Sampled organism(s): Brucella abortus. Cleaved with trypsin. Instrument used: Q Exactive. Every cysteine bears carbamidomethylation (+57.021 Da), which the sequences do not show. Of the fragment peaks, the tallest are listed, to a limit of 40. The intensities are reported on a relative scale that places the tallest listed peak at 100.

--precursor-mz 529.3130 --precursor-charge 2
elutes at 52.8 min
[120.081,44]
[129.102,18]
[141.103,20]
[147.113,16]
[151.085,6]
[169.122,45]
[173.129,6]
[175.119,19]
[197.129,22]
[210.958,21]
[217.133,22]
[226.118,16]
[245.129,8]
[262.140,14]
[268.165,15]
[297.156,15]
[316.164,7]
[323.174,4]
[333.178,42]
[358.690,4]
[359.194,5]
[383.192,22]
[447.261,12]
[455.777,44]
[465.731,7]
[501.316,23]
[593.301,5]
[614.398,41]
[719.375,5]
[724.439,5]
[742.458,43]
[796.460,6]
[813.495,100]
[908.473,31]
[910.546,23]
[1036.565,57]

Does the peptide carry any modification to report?
Nope.

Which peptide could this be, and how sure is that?
FPAQLNVLR (confident, 99%)

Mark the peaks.
813.495 → y_7+
120.081 → Imm-F
455.777 → y_8++
742.458 → y_6+
614.398 → y_5+
501.316 → y_4+
910.546 → y_8+
217.133 → a_2+
175.119 → y_1+
297.156 → internal PAQ
447.261 → y_8-NH3++
245.129 → b_2+
316.164 → b_3+
796.460 → y_7-NH3+

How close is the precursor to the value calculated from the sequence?
Calc. m/z 529.3113, error +3.2 ppm.

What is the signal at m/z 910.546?
The ion at m/z 910.546 is y_8+, corresponding to the last 8 residues (PAQLNVLR), charge 1+.